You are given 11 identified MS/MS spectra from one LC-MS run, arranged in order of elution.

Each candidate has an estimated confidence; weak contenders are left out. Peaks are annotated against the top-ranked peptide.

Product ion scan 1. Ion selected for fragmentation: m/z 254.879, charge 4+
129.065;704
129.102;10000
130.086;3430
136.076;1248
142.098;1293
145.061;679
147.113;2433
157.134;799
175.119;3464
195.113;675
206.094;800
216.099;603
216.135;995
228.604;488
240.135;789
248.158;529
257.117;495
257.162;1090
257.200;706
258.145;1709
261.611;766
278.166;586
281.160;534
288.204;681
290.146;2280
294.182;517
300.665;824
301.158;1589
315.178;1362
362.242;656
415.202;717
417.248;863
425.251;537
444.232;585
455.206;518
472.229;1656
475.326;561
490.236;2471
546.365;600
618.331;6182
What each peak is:
* 175.12 = y1
* 290.15 = y2
* 216.14 = b2
* 195.11 = y3(2+)
* 228.60 = b4(2+)
ID: KSCHTAVDR
Certainty: 90%

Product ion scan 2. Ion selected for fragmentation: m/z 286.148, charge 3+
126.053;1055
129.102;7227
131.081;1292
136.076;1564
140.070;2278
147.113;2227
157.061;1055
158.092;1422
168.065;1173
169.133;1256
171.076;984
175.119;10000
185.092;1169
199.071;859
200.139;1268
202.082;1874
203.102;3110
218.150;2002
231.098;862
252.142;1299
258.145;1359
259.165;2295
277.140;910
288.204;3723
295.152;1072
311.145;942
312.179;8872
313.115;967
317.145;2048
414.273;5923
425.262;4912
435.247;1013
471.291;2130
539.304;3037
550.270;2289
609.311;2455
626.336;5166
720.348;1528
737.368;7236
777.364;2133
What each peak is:
* 175.12 = y1
* 312.18 = y2
* 737.37 = y6-18
* 626.34 = y5
* 425.26 = y3
* 203.10 = a2
* 539.30 = y4
* 609.31 = y5-17
* 202.08 = SN internal
* 158.09 = y1-17
* 295.15 = y2-17
* 231.10 = b2
ID: TESNIHR
Certainty: 99%

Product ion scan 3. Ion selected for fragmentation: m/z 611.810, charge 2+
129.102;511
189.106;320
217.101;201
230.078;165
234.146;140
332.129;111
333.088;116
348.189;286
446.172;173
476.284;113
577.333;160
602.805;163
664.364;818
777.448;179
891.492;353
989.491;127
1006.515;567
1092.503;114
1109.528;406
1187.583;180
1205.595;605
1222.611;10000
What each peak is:
* 1222.61 = p
* 664.36 = y6
* 1006.52 = y9
* 129.10 = y1-18
* 1109.53 = y10
* 891.49 = y8
* 189.11 = a2
* 348.19 = y3
* 217.10 = b2
* 777.45 = y7
* 446.17 = b4
* 602.81 = p-18(2+)
* 577.33 = y5
* 234.15 = y2
* 333.09 = CDN internal
* 1092.50 = y10-17
* 476.28 = y4
* 332.13 = b3
ID: LCDNLSTKNSK
Certainty: 99%

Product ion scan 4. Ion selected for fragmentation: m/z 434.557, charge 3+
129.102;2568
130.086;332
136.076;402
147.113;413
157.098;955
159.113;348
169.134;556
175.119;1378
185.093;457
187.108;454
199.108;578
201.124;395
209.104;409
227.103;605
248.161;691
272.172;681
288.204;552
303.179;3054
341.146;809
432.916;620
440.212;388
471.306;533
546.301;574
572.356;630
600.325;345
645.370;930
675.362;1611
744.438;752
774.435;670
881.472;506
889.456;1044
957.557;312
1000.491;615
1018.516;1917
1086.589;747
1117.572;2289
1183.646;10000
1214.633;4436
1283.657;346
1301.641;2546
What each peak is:
* 1214.63 = y11
* 1117.57 = y10
* 1018.52 = y9
* 675.36 = y6
* 175.12 = y1
* 889.46 = y8
* 157.10 = a2
* 272.17 = y2
* 774.44 = y7
* 572.36 = y5
* 1000.49 = y9-18
* 471.31 = y4
* 185.09 = b2
ID: SPVEDVCTAKPR
Certainty: 99%

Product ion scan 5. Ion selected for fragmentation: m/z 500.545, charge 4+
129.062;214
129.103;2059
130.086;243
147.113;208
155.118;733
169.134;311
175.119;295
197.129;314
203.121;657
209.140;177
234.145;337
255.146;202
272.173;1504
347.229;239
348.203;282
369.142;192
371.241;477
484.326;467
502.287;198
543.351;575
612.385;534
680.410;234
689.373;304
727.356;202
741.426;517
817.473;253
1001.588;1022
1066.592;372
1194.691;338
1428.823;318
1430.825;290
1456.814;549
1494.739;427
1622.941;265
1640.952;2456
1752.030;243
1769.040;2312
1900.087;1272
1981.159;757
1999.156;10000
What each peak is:
* 1999.16 = p
* 1640.95 = y15
* 1769.04 = y16
* 129.10 = y1-18
* 1900.09 = y17
* 203.12 = a2
* 543.35 = y5
* 1456.81 = b13
* 1066.59 = y10
* 1194.69 = y11
* 234.15 = y2
* 1428.82 = a13
* 1430.83 = y13
* 348.20 = PLH internal
* 1622.94 = y15-18
* 130.09 = y1-17
* 1752.03 = y16-17
* 347.23 = y3
* 680.41 = y6
* 147.11 = y1
ID: VMKPLHVKGTIDHPVLSK
Certainty: 99%
Probably mixed in: GAEEQLVPR, 2+, precursor 499.77. Ions: y1 175.12, y2 272.17, y3 371.24, y4 484.33, y5 612.39, y6 741.43

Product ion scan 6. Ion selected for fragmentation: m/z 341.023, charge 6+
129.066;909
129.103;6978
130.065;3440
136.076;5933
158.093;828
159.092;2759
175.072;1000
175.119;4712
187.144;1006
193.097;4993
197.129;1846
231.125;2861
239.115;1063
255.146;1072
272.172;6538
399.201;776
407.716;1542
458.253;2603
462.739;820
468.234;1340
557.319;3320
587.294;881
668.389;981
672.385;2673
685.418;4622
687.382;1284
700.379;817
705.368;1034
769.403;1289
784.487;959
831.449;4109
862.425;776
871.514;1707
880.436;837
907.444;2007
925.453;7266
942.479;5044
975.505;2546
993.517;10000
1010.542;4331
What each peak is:
* 925.45 = b8-17
* 272.17 = y2
* 136.08 = immonium Y
* 942.48 = b8
* 193.10 = a2
* 175.12 = y1
* 685.42 = y5
* 557.32 = y4
* 159.09 = immonium W
* 672.39 = a6
* 458.25 = y3
* 871.51 = y7
* 407.72 = b7(2+)
* 468.23 = b4-18
* 255.15 = y2-17
* 239.12 = HT internal
* 668.39 = y5-17
* 784.49 = y6
* 587.29 = b5
* 158.09 = y1-17
* 462.74 = b8-18(2+)
* 700.38 = b6
* 399.20 = b7-17(2+)
ID: GYKHTLNQIDSVKVWPR
Certainty: 99%

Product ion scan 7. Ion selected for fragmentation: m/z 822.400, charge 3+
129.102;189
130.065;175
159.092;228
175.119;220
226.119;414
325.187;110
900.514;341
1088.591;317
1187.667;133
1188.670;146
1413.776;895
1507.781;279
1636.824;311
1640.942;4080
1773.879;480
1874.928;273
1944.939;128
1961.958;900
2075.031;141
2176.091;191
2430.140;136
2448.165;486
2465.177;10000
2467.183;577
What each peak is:
* 2465.18 = p
* 1961.96 = y17
* 1773.88 = y15
* 1636.82 = y14
* 1507.78 = y13
* 1874.93 = y16
* 159.09 = immonium W
* 175.12 = y1
* 2176.09 = y19
* 2075.03 = y18
* 1944.94 = y17-17
ID: WCTISTHEANKCASFRENVLR
Certainty: 90%

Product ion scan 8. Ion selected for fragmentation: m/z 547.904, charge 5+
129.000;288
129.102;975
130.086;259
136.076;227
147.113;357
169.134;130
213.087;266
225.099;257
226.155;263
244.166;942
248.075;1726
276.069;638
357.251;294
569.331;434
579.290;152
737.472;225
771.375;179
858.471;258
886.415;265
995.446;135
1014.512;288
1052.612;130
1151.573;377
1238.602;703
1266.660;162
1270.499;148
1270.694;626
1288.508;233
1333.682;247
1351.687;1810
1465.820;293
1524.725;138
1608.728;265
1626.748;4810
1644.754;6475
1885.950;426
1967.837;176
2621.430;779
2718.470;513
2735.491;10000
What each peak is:
* 2735.49 = p
* 129.10 = y1-18
* 1270.69 = y12
* 1885.95 = y17
* 147.11 = y1
* 1465.82 = b12
* 130.09 = y1-17
* 858.47 = y8
* 136.08 = immonium Y
* 737.47 = b6
* 1052.61 = b9
ID: LKRPIELSDYIHPVCLPDKQTAAK
Certainty: 90%

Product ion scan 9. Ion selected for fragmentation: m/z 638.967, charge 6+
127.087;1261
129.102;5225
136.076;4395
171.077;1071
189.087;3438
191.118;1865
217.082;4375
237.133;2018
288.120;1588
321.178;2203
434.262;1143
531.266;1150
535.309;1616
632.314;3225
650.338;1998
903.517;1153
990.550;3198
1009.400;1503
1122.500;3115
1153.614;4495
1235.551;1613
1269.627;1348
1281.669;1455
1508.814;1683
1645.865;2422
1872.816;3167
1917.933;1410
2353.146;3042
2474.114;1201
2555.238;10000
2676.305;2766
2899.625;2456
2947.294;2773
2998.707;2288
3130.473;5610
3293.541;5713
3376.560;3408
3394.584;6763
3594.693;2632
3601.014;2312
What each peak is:
* 3394.58 = y29
* 3293.54 = y28
* 3130.47 = y27
* 1153.61 = y10
* 136.08 = immonium Y
* 217.08 = b2
* 189.09 = a2
* 3376.56 = y29-18
* 990.55 = y9
* 2676.31 = y23
* 3594.69 = y31-18
* 1645.87 = y15
* 1508.81 = y14
* 288.12 = b3
* 1281.67 = y11
* 903.52 = y8
ID: SEAFTYTSEHPEGFYNWHHGAVQYSGGRFTIPR
Certainty: 90%

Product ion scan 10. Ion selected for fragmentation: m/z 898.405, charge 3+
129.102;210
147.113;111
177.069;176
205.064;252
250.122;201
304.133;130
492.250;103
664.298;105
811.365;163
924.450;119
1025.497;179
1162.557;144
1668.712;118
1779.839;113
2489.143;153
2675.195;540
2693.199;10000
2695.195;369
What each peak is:
* 2693.20 = p
* 205.06 = b2
* 129.10 = y1-18
* 250.12 = y2
* 1025.50 = y9
* 177.07 = a2
* 811.37 = y7
* 2489.14 = y23
* 1162.56 = y10
* 304.13 = b3
* 924.45 = y8
* 1668.71 = b16
* 1779.84 = y16
* 147.11 = y1
* 664.30 = y6
* 492.25 = y4
ID: TCVADESHAGCEKSLHTLFGDELCK
Certainty: 90%

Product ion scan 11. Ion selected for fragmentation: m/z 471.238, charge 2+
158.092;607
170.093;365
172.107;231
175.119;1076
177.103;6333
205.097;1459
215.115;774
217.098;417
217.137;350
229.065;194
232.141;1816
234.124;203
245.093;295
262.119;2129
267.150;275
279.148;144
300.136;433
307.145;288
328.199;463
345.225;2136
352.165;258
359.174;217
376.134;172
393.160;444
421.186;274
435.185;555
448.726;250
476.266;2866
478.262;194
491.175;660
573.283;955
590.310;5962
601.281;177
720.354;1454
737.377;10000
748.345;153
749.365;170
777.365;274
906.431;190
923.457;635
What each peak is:
* 737.38 = y6
* 177.10 = a2
* 590.31 = y5
* 476.27 = y4
* 345.23 = y3
* 262.12 = FN internal
* 232.14 = y2
* 205.10 = b2
* 720.35 = y6-17
* 175.12 = y1
* 573.28 = y5-17
* 215.12 = y2-17
* 158.09 = y1-17
* 328.20 = y3-17
* 393.16 = FNM internal
* 352.17 = b3
* 359.17 = NML internal
* 234.12 = FN-28 internal
ID: GFFNMLGR
Certainty: 90%
Could also be: GFFNMIGR (confidence 10%)
The I/L forms fit the peaks equally well.

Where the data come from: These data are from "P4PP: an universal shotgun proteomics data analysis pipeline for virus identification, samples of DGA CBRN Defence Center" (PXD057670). A shotgun proteomics data analysis pipeline and database were developed to identify human-infectious virus species from proteomic data. For evaluation, supernatants of Vero cell cultures infected with three Togaviridae (Rio Negro, Sindbis and Pixuna virus) and a negative sample were analysed. Cleavage enzyme: trypsin. Note that the instrument was Q Exactive.